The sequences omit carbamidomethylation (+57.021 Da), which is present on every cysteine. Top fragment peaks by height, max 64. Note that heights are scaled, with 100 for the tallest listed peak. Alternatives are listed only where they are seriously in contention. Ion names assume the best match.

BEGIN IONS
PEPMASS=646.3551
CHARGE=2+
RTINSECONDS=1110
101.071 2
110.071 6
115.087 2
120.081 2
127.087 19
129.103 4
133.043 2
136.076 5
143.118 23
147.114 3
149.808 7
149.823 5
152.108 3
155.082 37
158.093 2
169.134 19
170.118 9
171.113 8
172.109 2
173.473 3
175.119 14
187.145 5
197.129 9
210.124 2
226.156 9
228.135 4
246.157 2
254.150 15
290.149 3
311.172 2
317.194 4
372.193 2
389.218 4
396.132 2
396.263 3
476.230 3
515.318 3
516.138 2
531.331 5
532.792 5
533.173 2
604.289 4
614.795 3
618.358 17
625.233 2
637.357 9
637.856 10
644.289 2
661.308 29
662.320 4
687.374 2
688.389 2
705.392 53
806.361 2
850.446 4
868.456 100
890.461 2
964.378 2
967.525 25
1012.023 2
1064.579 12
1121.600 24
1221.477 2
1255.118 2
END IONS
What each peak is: 868.456 y7 | 705.392 y6 | 155.082 int GP | 967.525 y8 | 1121.600 y10 | 143.118 a2 | 169.134 int PV-CO | 127.087 int GP-CO | 618.358 y5 | 254.150 int GPV | 175.119 y1 | 1064.579 y9 | 637.856 parent-H2O²⁺ iso1 | 637.357 parent-H2O²⁺ | 197.129 int PV | 171.113 b2 | 136.076 Imm-Y | 532.792 y9²⁺ | 531.331 y4 | 228.135 b3 | 317.194 y3 | 850.446 y7-H2O | 246.157 y2 | 210.124 b3-H2O | 158.093 y1-NH3
Candidates: {"GIGPVYSSK[hydroxyisobutyryl]AAR": "very likely"}
Modified residues: hydroxyisobutyrylation on K9; Elemental formula: C57H94N16O18; Monoisotopic mass: 1290.6932 Da; Precursor mass error: +1.9 ppm; Share of listed intensity explained: 74%; Bond coverage: 10 of 11; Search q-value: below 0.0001; From protein: Adenylosuccinate synthetase isozyme 2 (Adss2, P46664); Position in protein: 165-176; Species: Mus musculus; Neutral mass: 1290.696 Da; Order taken from the database: G1-I2

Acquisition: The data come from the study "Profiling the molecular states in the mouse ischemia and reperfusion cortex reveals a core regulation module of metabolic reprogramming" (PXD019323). Sample: Mus musculus. Proteolysis was carried out with trypsin. Spectra were acquired by HCD fragmentation; the instrument was Q Exactive Plus.